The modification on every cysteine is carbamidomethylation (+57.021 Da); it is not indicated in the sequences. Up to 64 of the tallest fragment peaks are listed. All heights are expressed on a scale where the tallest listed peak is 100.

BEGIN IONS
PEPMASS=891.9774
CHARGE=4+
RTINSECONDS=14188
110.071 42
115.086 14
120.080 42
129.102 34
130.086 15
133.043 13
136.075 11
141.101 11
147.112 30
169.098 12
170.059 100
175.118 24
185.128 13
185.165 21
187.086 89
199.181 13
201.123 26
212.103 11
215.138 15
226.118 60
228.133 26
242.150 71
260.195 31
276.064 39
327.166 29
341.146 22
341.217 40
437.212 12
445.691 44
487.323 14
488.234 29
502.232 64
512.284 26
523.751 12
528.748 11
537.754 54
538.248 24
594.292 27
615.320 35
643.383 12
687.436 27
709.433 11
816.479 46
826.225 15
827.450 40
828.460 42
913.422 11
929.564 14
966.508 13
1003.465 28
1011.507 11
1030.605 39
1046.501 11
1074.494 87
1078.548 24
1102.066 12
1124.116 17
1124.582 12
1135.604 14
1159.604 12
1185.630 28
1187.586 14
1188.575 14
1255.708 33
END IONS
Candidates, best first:
#1 NRGSSLCDIAILVVDIM[+15.9949]HGLEPQTIESINLLK	0.90
PTMs: oxidation on M17
Molecular formula: C154H262N42O50S2
Theoretical neutral mass: 3563.8691 Da
Matched intensity: 46%
Source protein: Eukaryotic translation initiation factor 5B (EIF5B, O60841)
Residues: 714-745
Taxon: Homo sapiens
Precursor neutral mass: 3563.880 Da
Residues whose order the peaks leave open: N1-S5, C7-D8, L12-E21, P22-Q23, S27-I28, N29-L30
Assignments: 110.071 imm. H | 129.102 y1-H2O | 130.086 y1-NH3 | 133.043 imm. C(cam) | 147.112 y1 | 260.195 y2 | 327.166 PQT internal | 341.217 INL internal | 437.212 HGLE internal | 445.691 b8++ | 487.323 y4 | 502.232 b5 | 528.748 b10-H2O++ | 537.754 b10++ | 594.292 b11++ | 615.320 b6 | 687.436 y6 | 816.479 y7 | 929.564 y8 | 1003.465 b9 | 1030.605 y9 | 1046.501 a10 | 1074.494 b10 | 1124.116 y20-H2O++ | 1124.582 y20-NH3++ | 1187.586 b11 | 1255.708 y11

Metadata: Material from Homo sapiens was analysed. Experimental condition: material: primary fibroblasts; treatment: untreated control; extract: nuclear protein fraction; method: LC-MS/MS Q Exactive, data-dependent, label-free. Proteins were cut into peptides with trypsin. Peptide fragmentation: HCD.